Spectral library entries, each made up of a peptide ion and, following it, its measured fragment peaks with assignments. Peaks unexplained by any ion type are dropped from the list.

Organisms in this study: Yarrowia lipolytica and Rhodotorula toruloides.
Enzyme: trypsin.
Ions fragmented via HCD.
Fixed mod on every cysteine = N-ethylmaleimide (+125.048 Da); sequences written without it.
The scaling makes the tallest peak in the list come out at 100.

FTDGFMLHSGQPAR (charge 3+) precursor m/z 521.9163
110.071/7.0% <imm(H)>,
120.081/79.3% <imm(F)>,
175.119/5.5% <y1>,
221.129/34.2% <a2>,
231.112/3.4% <b2-H2O>,
249.124/16.8% <b2>,
320.125/9.9% <internal DGF>,
336.139/3.6% <internal GFM>,
343.210/10.2% <y3>,
346.140/2.2% <b3-H2O>,
367.691/4.5% <y7-H2O^2>,
376.695/14.6% <y7^2>,
424.231/2.7% <y8-H2O^2>,
433.237/6.1% <y8^2>,
451.166/5.5% <internal DGFM>,
498.759/10.3% <y9^2>,
515.918/6.9% <precursor-H2O^3>,
528.293/11.8% <y5>,
572.292/8.0% <y10^2>,
591.795/3.1% <y11-H2O^2>,
600.804/32.1% <y11^2>,
615.324/32.8% <y6>,
649.312/10.2% <y12-H2O^2>,
658.318/100.0% <y12^2>,
699.836/10.8% <y13-H2O^2>,
708.842/72.4% <y13^2>,
734.372/2.7% <y7-H2O>,
752.384/33.1% <y7>,
865.469/15.8% <y8>,
996.508/8.3% <y9>
Match confidence: 99%

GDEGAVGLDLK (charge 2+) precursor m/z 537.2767
129.101/25.1% <y1-H2O>,
130.086/9.5% <y1-NH3>,
145.060/13.7% <a2>,
147.112/21.9% <y1>,
173.055/32.3% <b2>,
260.196/28.2% <y2>,
375.225/11.5% <y3>,
412.147/13.0% <b5-H2O>,
430.156/15.0% <b5>,
488.302/9.7% <y4>,
528.270/19.0% <precursor-H2O^2>,
545.330/100.0% <y5>,
644.398/80.0% <y6>,
715.436/27.9% <y7>,
772.456/72.9% <y8>,
883.477/14.1% <y9-H2O>,
901.492/18.2% <y9>
Match confidence: 99%